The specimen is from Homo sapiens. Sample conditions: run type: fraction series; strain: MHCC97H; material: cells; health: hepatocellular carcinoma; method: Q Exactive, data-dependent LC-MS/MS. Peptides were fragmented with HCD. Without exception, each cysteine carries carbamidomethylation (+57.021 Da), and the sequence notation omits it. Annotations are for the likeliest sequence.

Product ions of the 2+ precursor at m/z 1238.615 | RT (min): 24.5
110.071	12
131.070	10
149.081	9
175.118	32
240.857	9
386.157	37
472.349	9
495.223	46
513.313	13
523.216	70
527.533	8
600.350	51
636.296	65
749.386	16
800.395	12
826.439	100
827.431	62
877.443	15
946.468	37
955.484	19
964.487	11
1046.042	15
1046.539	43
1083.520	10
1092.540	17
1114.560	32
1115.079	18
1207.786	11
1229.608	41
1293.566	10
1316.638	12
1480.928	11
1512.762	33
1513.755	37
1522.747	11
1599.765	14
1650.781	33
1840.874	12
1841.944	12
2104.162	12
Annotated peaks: 175.118 = y1 +R, 513.313 = y4 +PQL, 600.350 = y5 +S, 826.439 = y7 +PE, 955.484 = y8 +E, 1092.540 = y9 +H, 1229.608 = y10 +H, 1316.638 = y11 +S, 1512.762 = y13 +PV, 1599.765 = y14 +S, 800.395 = y14 2+, 1046.042 = y18 2+, 1114.560 = y19 2+ +H, 386.157 = b3 +(pyro)-QHH, 523.216 = b4 +H, 636.296 = b5 +L, 749.386 = b6 +L, 877.443 = b7 +Q, 964.487 = b8 +S, 1650.781 = b14, 946.468 = b8-H2O, 495.223 = a4, 110.071 = immonium H, 1513.755 = y13 isotope
Call: (pyro)-QHHHLLQSPVSHHEPESPQLR - 0.99
Chemical formula: C108H162N36O32
Explained intensity: 75%
Bonds covered: 15 of 20
Residues the ladder does not order: Q1-H2, P9-V10, P15-E16, P18-L20